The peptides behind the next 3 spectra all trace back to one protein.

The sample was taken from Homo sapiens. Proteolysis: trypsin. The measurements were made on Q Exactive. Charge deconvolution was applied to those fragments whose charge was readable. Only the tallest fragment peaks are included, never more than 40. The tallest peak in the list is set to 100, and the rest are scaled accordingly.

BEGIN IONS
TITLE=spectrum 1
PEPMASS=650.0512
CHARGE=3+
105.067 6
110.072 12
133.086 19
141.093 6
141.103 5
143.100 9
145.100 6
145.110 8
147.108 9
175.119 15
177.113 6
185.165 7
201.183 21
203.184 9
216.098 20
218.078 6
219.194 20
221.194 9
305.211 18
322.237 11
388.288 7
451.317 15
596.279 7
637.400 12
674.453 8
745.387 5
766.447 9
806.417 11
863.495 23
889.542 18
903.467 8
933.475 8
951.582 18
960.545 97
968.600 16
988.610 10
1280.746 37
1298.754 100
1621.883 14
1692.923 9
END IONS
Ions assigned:
mz,ion
451.317,y1 +K[+304.2054]
637.400,y2 +W
766.447,y3 +E
863.495,y4 +P
960.545,y5 +P
216.098,b2 +SQ
889.542,b5 +LQK[+304.2054]
988.610,b6 +V
674.453,internal-LQK[+304.2054]
305.211,tag ion
Plausible peptides:
- SQLQK[+304.2054]VPPEWK[+304.2054]: 99%

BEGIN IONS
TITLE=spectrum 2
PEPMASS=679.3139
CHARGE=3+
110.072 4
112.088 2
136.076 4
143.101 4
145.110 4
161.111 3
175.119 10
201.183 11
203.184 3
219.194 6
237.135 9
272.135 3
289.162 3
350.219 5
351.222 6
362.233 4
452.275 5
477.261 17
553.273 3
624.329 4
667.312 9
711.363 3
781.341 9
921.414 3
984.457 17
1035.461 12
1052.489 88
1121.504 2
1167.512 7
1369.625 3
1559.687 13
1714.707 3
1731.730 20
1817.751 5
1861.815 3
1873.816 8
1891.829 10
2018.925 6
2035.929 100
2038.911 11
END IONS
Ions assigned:
mz,ion
175.119,y1 +R
289.162,y2 +N
553.273,y4 +TY
667.312,y5 +N
1052.489,y8 +NRD
1167.512,y9 +N[+0.9840]
1559.687,y13
362.233,b1 +[+304.2054]-G
477.261,b2 +D
624.329,b3 +F
711.363,b4 +S
984.457,b7 +SAN[+0.9840]
1369.625,b10 +NRD
1861.815,b14
272.135,y2-17
921.414,y7-17
1035.461,y8-17
2035.929,precursor
112.088,Imm-R-17
136.076,Imm-Y
Plausible peptides:
- [+304.2054]-GDFSSAN[+0.9840]NRDNTYNR: 99%

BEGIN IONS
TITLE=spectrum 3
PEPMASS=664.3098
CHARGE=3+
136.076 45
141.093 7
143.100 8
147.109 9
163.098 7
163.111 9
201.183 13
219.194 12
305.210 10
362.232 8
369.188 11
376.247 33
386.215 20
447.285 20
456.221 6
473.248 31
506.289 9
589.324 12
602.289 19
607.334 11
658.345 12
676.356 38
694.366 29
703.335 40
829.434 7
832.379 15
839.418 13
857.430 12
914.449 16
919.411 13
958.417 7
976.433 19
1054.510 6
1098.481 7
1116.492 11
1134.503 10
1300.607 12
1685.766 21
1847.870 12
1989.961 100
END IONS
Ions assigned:
mz,ion
386.215,y3 +PRN
473.248,y4 +S
602.289,y5 +E
703.335,y6 +T
832.379,y7 +E
919.411,y8 +S
976.433,y9 +G
1134.503,y11 +GT
362.232,b1 +[+304.2054]-G
506.289,b3 +GS
607.334,b4 +T
694.366,b5 +S
857.430,b6 +Y
914.449,b7 +G
369.188,y3-17
456.221,y4-17
958.417,y9-18
1116.492,y11-18
589.324,b4-18
676.356,b5-18
839.418,b6-18
1054.510,b9-18
829.434,a6
136.076,Imm-Y
305.210,tag ion
Plausible peptides:
- [+304.2054]-GGSTSYGTGSETESPRN: 99%

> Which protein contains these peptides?
Fibrinogen alpha chain (FGA, P02671).

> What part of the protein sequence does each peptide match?
GDFSSANNRDNTYNR (115-129), SQLQKVPPEWK (239-249), GGSTSYGTGSETESPRN (272-288).

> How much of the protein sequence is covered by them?
A total of 43 of 866 residues (5%).